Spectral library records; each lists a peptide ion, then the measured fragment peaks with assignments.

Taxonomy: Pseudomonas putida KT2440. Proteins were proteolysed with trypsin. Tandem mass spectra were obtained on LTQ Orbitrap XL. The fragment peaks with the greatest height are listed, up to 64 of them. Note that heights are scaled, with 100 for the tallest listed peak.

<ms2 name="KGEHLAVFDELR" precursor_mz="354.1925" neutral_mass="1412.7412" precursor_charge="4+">
<mz>102.055 103.054 120.081 129.102 173.128 175.119 201.123 244.165 283.158 285.008 288.202 318.676 323.027 356.692 368.210 375.236 399.234 417.246 430.225 452.223 469.219 532.268 615.321 636.347 712.373</mz>
<intensity>2 1 100 6 60 21 5 3 4 6 21 19 2 30 6 8 3 9 6 7 3 3 8 9 7</intensity>
<label>"immonium E" "" "immonium F" "" "" "y1" "" "" "b5^2" "" "y2" "b6^2" "" "" "b7^2" "" "y3-H2O" "y3" "" "b4" "" "y4" "" "b6" ""</label>
</ms2>
Conf.: 0.99

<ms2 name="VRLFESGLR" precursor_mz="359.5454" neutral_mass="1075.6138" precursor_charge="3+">
<mz>84.045 86.097 102.055 120.081 129.102 147.113 175.119 187.144 201.123 239.150 244.670 256.176 288.202 341.265 345.223 369.261 432.256 480.275 488.333 516.330 543.290 561.298 645.365</mz>
<intensity>22 100 40 86 7 11 40 6 10 23 64 21 13 3 34 22 74 3 11 35 16 3 7</intensity>
<label>"immonium E-H2O" "immonium L/I" "immonium E" "b2-NH3^2" "" "" "y1" "" "" "b2-NH3" "" "b2" "y2" "a3" "y3" "b3" "y4" "y8-H2O^2" "a4" "b4" "y5-H2O" "y5" "b5"</label>
</ms2>
Conf.: 0.99